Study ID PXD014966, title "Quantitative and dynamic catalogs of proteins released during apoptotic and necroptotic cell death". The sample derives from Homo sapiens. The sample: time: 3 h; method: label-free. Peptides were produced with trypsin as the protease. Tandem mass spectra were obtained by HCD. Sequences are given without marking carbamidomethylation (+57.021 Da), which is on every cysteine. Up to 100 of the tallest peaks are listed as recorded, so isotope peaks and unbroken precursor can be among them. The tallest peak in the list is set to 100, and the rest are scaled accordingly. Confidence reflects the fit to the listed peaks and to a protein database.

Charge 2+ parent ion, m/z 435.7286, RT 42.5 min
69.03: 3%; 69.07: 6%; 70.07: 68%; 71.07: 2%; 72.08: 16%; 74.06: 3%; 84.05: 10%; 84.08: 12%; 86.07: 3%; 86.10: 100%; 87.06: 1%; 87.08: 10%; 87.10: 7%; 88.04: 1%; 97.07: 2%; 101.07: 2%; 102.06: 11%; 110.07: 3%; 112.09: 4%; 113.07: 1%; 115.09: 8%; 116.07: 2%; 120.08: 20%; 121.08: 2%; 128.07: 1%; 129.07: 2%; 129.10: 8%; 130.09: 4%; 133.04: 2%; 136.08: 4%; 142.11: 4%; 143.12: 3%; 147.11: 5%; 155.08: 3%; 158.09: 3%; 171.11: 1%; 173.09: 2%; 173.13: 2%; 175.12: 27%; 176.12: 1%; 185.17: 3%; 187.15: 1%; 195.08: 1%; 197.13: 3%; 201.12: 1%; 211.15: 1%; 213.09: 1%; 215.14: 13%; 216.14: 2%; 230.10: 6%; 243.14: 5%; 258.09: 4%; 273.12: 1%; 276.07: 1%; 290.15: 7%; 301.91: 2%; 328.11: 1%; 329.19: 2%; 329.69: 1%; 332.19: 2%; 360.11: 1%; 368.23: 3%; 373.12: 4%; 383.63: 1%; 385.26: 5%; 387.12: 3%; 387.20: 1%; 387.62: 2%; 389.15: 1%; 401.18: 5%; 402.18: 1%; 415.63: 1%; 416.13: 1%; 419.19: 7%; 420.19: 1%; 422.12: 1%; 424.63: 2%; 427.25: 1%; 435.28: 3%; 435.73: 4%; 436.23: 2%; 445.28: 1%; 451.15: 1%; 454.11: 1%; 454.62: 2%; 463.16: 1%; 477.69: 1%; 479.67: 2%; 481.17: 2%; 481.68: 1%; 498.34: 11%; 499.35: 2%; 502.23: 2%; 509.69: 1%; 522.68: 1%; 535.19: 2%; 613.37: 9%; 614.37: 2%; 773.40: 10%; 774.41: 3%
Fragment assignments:
mz,ion
175.12,y1+
385.26,y3+
498.34,y4+
613.37,y5+
773.40,y6+
387.20,y6++
258.09,b2+
373.12,b3+
158.09,y1-NH3+
368.23,y3-NH3+
230.10,a2+
435.73,precursor++
211.15,internal LP
276.07,internal CD
389.15,internal CDL
70.07,immonium P
86.10,immonium L/I
88.04,immonium D
112.09,immonium R-NH3
133.04,immonium C(cam)
71.07,immonium P M+1
87.10,immonium L/I M+1
176.12,y1+ M+1
436.23,precursor++ M+1
499.35,y4+ M+1
614.37,y5+ M+1
774.41,y6+ M+1
Best match: PCDLPLR
Confidence: 0.95
Close rivals: n/a
Formula: C37H63N11O11S
Calculated mass: 869.4429 Da
Matched intensity: 53%
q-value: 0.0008
Source protein: Insulin-like growth factor 2 mRNA-binding protein 3 (IGF2BP3, O00425)
Location: 193-199
Taxon: Homo sapiens
Stretches of unproven order: P5-L6